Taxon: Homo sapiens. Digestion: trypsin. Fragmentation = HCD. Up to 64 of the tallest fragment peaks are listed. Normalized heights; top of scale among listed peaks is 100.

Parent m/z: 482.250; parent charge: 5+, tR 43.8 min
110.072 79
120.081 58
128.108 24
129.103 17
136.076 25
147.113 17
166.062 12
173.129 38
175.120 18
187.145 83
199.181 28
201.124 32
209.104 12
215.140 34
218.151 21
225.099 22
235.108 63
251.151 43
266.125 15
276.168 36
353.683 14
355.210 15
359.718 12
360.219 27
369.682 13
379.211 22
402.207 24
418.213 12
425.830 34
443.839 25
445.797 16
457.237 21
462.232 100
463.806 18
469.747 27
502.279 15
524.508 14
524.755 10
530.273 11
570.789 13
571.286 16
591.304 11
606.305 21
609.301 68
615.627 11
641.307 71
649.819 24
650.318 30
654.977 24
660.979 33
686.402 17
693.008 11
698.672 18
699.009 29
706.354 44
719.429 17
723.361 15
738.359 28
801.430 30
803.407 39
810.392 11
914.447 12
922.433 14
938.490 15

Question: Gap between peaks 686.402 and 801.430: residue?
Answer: A residue mass of 115.027, that of aspartate (D), matches the observed gap of 115.028.

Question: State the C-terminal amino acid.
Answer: K (lysine).

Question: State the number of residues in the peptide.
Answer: Residues: 22.

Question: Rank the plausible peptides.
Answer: VTIIHSHSSFSAMAHDALFHAK
Reliability: 99%

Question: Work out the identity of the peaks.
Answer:
110.072,imm(H)
120.081,imm(F)
129.103,y1-H2O+
147.113,y1+
173.129,a2+
201.124,b2+
218.151,y2+
355.210,y3+
469.747,y8++
502.279,y4+
570.789,y10++
571.286,y10++ isotope
606.305,y11++
641.307,y12-NH3++
649.819,y12++
650.318,y12++ isotope
660.979,y18+++
686.402,y6+
698.672,y19+++
699.009,y19+++ isotope
723.361,y13++
801.430,y7+
810.392,y15++
922.433,y17++
938.490,y8+
Likely also present: DFLHQPPFGETR [z=3] - y1+ 175.120, y2+ 276.168, y4+ 462.232, y5+ 609.301, y6+ 706.354, b6+ 738.359, y7+ 803.407